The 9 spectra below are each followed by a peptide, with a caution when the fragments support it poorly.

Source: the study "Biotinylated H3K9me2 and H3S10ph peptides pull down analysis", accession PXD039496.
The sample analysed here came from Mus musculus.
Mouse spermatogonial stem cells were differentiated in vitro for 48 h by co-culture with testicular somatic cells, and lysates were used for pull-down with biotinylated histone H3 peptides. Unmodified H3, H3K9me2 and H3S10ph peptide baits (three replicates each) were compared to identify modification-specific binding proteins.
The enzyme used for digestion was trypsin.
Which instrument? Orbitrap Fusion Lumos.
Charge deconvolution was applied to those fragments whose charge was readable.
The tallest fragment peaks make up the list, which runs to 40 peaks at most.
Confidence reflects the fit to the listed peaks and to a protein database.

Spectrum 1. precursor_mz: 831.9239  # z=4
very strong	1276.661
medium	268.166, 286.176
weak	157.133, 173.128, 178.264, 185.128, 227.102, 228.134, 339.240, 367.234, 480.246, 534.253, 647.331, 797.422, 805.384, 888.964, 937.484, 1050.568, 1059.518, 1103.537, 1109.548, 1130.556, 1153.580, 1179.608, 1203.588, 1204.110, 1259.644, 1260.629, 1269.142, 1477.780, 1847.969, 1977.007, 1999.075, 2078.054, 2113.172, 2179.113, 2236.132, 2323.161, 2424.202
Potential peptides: unidentified
Neutral mass: 3323.666 Da

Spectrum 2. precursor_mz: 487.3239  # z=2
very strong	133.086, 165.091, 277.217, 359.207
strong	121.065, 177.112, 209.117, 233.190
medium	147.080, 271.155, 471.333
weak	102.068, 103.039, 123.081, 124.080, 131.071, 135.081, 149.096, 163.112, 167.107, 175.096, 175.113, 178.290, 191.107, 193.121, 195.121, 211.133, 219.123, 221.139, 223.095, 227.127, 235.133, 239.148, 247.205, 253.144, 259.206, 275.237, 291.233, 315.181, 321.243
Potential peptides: no confident match
Neutral mass: 972.633 Da

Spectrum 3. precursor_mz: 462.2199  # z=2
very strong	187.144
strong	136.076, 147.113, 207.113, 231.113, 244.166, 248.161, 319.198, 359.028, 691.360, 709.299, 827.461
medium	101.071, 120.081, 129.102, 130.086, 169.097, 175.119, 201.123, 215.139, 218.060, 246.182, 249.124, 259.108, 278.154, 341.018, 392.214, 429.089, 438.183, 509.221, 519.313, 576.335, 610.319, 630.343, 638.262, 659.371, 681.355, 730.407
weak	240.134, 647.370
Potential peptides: none found
Neutral mass: 922.425 Da

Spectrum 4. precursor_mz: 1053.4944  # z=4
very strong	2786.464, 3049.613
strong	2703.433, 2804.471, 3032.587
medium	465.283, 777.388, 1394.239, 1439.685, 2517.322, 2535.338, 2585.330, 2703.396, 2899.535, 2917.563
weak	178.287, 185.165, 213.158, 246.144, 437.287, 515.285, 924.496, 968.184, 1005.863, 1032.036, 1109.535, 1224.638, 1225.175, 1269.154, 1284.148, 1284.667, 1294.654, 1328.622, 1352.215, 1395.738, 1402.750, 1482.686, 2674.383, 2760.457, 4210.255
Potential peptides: unknown
Neutral mass: 4209.948 Da

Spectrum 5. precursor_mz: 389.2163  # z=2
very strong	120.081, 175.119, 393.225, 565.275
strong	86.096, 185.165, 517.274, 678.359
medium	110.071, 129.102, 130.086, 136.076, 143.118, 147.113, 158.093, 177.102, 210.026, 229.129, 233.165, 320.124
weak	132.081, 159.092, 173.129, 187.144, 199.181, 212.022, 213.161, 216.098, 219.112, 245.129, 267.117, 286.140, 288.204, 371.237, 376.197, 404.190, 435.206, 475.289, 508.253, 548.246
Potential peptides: {"VLGDFAR": "85%"}
Molecular formula: C35H56N10O10
Calculated mass: 776.4181 Da
Share of listed intensity explained: 67%
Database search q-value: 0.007
Taxon: Mus musculus
Neutral mass: 776.418 Da
Fragment matches:
175.12: y1
393.23: y3
508.25: y4
565.28: y5
678.36: y6
213.16: b2
158.09: y1-NH3
229.13: y2-NH3
376.20: y3-NH3
548.25: y5-NH3
185.17: a2
219.11: internal FA
286.14: internal LGD
320.12: internal GDF
86.10: immonium L/I
120.08: immonium F

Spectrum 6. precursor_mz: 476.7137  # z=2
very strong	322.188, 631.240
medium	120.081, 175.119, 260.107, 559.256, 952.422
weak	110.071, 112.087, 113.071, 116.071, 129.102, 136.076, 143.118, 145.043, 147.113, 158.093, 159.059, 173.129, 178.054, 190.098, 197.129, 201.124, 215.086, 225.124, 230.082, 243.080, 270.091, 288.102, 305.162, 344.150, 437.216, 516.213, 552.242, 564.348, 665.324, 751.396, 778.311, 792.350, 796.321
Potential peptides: unidentified
Neutral mass: 951.413 Da

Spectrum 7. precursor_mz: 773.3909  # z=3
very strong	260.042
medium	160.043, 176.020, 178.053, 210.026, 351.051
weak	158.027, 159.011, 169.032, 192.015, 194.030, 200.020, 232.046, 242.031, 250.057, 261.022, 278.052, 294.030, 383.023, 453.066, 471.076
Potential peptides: no reliable match
Neutral mass: 2317.151 Da

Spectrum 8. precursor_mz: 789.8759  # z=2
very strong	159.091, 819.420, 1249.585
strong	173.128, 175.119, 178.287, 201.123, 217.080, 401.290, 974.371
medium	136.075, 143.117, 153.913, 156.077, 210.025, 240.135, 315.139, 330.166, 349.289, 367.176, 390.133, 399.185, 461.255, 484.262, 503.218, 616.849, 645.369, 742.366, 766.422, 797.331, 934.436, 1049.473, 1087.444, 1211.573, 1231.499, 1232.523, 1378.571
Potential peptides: {"TDISLDDPNFWQK": "95%"}
Molecular formula: C71H103N17O24
Calculated mass: 1577.7362 Da
Share of listed intensity explained: 37%
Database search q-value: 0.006
Neutral mass: 1577.737 Da
Fragment matches:
461.26: y3
819.42: y6
934.44: y7
1049.47: y8
1249.59: y10
217.08: b2
330.17: b3
399.19: b4-H2O
159.09: immonium W

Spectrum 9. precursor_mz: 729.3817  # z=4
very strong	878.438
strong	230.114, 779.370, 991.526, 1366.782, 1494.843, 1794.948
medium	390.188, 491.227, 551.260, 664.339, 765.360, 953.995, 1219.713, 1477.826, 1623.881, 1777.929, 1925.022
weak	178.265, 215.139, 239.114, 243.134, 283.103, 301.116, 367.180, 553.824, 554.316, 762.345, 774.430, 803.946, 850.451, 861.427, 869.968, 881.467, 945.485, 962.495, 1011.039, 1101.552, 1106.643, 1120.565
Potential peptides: no peptide assigned
Neutral mass: 2913.498 Da